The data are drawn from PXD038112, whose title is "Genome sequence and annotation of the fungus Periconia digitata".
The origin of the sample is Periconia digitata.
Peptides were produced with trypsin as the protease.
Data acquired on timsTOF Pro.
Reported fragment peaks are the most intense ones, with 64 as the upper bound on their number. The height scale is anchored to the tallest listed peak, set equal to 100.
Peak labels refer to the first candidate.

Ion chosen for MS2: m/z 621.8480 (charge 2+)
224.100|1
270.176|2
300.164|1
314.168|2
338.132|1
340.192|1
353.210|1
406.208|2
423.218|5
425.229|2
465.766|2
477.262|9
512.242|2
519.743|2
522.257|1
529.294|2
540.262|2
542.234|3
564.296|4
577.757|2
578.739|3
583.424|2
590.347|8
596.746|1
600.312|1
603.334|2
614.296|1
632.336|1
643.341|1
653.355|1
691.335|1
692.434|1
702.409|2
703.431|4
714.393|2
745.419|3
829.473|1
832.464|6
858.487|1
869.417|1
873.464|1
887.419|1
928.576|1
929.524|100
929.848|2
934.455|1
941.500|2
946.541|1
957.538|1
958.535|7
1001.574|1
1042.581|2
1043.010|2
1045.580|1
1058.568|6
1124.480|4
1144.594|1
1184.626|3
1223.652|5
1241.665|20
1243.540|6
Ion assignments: y5 = 477.262, y6 = 590.347, y7 = 703.431, y8 = 832.464, y9 = 929.524, y10 = 1058.568, b3 = 314.168, b5 = 540.262, b6 = 653.355, b5-H2O = 522.257
Possible peptides:
#1 ALEPEIITTGAK [99%]
Mods: none; Elemental formula: C55H95N13O19; Theoretical neutral mass: 1241.6867 Da; Precursor mass error: -4.2 ppm; Share of listed intensity explained: 54%; Protein: DEAD/DEAH box helicase (PDIGIT_LOCUS3106, A0A9W4U756); Taxon: Periconia digitata